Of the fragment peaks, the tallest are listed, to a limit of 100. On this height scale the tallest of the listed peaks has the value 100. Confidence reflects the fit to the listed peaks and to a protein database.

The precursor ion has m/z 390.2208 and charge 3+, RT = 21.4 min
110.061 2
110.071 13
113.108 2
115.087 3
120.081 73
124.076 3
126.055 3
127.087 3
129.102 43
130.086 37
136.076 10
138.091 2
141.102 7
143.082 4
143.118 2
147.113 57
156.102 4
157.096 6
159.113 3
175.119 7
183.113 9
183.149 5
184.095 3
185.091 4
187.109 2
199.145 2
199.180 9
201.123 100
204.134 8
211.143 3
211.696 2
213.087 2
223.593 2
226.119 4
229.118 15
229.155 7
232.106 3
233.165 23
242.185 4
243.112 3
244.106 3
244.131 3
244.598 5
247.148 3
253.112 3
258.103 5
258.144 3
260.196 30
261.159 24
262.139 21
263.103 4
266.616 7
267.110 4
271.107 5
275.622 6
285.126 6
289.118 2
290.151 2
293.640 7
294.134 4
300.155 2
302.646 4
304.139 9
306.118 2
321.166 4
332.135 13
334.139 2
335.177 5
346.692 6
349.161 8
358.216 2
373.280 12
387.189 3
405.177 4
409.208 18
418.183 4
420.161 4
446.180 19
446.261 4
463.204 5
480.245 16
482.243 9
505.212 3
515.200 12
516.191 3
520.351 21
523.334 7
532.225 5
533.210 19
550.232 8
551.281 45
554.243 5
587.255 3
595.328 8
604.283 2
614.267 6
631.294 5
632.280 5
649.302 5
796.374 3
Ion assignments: 110.071 [Imm-H], 120.081 [Imm-F], 127.087 [a_1], 129.102 [y_1-H2O], 130.086 [y_1-NH3], 147.113 [y_1], 223.593 [b_4-NH3^2+], 232.106 [b_4^2+], 242.185 [y_2-H2O], 260.196 [y_2], 266.616 [b_5-H2O^2+], 267.110 [b_5-NH3^2+], 275.622 [b_5^2+], 321.166 [a_3], 332.135 [b_3-NH3], 349.161 [b_3], 373.280 [y_3], 446.180 [b_4-NH3], 463.204 [b_4], 520.351 [y_4], 532.225 [b_5-H2O], 533.210 [b_5-NH3], 550.232 [b_5], 631.294 [b_6-H2O], 632.280 [b_6-NH3], 649.302 [b_6], 796.374 [b_7]
Top candidate: (+26)-QGHNSVFLIK (confidence 0.80)

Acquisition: Taxonomy: Homo sapiens. Sample conditions: extract: 3-10 kDa ultrafiltration fraction. Proteolysis was carried out with trypsin. For these measurements the instrument was Orbitrap Fusion Lumos and fragmentation was done by HCD.